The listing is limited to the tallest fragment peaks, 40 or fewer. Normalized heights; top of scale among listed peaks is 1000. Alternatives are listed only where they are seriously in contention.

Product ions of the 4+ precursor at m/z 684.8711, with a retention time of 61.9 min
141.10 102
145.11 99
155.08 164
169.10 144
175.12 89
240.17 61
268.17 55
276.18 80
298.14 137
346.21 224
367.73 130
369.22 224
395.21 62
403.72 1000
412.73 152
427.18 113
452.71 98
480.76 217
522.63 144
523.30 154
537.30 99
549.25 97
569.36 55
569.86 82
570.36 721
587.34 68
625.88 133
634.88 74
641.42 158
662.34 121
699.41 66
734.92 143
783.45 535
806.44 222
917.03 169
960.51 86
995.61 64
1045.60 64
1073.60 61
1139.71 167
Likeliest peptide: (itraq4)-IHRAS(ph)DPGLPAEEPK(itraq4)EK(itraq4)PPR
Confidence in the match: 99%
Modifications: an iTRAQ 4-plex tag on the N-terminus, phosphorylation on S5, an iTRAQ 4-plex tag on K15 and an iTRAQ 4-plex tag on K17
Molecular formula: C109[13C]9H195N33[15N]3O36P
Theoretical neutral mass: 2735.4485 Da
Precursor mass error: +2.5 ppm
Intensity explained: 83%
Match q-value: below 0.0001
Protein match: Multifunctional protein CAD (Cad, B2RQC6)
Neutral mass: 2735.455 Da
Stretches of unproven order: I1-R3, A4-D6, P7-L9, P14-E16
Peak labels:
141.10 PA-CO internal
145.11 whole tag
155.08 PG internal
169.10 PA internal
175.12 y1
268.17 PGL internal
276.18 b3++
298.14 PAE internal
346.21 b5-H3PO4++
369.22 y3
403.72 b6-H3PO4++
427.18 PAEE internal
452.71 b6++
480.76 b8-H3PO4++
522.63 y11+++
537.30 b9-H3PO4++
570.36 y7++
625.88 y8-H2O++
634.88 y8++
641.42 y4
699.41 y9++
734.92 y10++
783.45 y11++
806.44 b6-H3PO4
917.03 y14++
960.51 b8-H3PO4
1073.60 b9-H3PO4
1139.71 y7

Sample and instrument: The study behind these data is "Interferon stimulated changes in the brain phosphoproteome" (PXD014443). Sample origin: Mus musculus. Sample conditions: material: primary astrocytes; extract: singly phosphorylated peptides; fraction: 2. Protease for the digest: trypsin. The instrument was Q Exactive.